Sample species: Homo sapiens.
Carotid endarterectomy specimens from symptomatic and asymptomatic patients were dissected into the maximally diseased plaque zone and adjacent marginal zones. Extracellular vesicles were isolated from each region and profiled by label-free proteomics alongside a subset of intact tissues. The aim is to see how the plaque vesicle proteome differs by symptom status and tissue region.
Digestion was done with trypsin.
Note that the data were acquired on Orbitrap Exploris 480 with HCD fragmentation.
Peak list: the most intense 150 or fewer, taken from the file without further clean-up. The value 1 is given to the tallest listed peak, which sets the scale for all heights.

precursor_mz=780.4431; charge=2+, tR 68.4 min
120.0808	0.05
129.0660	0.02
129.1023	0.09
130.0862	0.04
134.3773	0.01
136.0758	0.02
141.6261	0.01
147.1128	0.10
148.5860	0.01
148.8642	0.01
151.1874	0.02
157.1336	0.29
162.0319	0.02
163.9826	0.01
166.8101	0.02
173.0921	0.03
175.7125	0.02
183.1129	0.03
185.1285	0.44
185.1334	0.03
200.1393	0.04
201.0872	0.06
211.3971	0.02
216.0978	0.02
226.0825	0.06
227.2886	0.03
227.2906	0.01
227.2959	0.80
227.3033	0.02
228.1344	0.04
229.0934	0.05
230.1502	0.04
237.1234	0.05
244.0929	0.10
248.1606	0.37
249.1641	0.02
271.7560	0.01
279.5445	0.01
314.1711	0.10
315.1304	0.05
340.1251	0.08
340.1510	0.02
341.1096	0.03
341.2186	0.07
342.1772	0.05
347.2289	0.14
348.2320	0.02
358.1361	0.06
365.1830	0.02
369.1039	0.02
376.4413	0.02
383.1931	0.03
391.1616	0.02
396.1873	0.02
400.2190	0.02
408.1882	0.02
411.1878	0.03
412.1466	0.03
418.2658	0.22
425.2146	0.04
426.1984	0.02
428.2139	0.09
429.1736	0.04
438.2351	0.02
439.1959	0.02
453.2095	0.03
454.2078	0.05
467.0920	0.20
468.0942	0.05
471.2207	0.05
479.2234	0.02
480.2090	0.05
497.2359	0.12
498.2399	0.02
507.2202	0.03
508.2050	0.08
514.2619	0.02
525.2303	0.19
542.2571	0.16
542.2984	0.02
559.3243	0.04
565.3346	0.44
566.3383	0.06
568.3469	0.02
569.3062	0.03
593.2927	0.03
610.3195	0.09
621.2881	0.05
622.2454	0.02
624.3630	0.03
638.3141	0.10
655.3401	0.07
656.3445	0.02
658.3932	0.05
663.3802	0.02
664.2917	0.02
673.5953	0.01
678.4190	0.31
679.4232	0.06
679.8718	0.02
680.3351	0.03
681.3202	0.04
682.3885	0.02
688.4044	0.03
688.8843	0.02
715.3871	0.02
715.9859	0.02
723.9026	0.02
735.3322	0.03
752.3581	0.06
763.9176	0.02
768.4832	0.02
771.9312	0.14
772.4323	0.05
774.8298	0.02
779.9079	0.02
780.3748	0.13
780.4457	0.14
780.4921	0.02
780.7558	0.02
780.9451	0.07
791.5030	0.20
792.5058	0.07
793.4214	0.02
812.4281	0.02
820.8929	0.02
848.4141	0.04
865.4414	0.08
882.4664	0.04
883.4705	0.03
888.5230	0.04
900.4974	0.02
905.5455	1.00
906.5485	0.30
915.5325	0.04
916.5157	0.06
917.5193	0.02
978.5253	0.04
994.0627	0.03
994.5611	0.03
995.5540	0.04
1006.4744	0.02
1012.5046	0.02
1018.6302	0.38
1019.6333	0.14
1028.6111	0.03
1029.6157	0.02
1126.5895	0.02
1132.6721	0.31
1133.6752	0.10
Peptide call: LAENNINLIFAVTK
ID confidence: 99%
Elemental formula: C71H118N18O21 | Matched intensity: 69% | Bonds covered: 13 of 13 | Taxon: Homo sapiens | Neutral mass: 1558.872 Da
Identified fragments: 120.0808 -> Imm-F; 129.1023 -> y1-H2O; 130.0862 -> y1-NH3; 147.1128 -> y1; 157.1336 -> a2; 173.0921 -> internal AE-CO; 185.1285 -> b2; 200.1393 -> internal NI-CO; 201.0872 -> internal AE; 216.0978 -> internal EN-CO; 226.0825 -> internal EN-H2O; 228.1344 -> internal NI; 229.0934 -> internal NN; 230.1502 -> y2-H2O; 244.0929 -> internal EN; 248.1606 -> y2; 249.1641 -> y2 isotope; 314.1711 -> b3; 315.1304 -> internal AEN; 340.1251 -> internal ENN-H2O; 341.2186 -> internal INL; 342.1772 -> internal NNI; 347.2289 -> y3; 348.2320 -> y3 isotope; 358.1361 -> internal ENN; 400.2190 -> a4; 411.1878 -> b4-NH3; 418.2658 -> y4; 428.2139 -> b4; 429.1736 -> internal AENN; 471.2207 -> internal ENNI; 514.2619 -> a5; 525.2303 -> b5-NH3; 542.2571 -> b5; 565.3346 -> y5; 566.3383 -> y5 isotope; 638.3141 -> b6-NH3; 655.3401 -> b6; 656.3445 -> b6 isotope; 678.4190 -> y6; 679.4232 -> y6 isotope; 679.8718 -> y12-NH3^2+; 715.3871 -> y13-NH3^2+; 723.9026 -> y13^2+; 752.3581 -> b7-NH3; 771.9312 -> p-NH3^2+; 772.4323 -> p-NH3^2+ isotope; 780.4457 -> p^2+; 780.9451 -> p^2+ isotope; 791.5030 -> y7; 792.5058 -> y7 isotope; 865.4414 -> b8-NH3; 882.4664 -> b8; 883.4705 -> b8 isotope; 888.5230 -> y8-NH3; 905.5455 -> y8; 906.5485 -> y8 isotope; 978.5253 -> b9-NH3; 995.5540 -> b9; 1018.6302 -> y9; 1019.6333 -> y9 isotope; 1132.6721 -> y10; 1133.6752 -> y10 isotope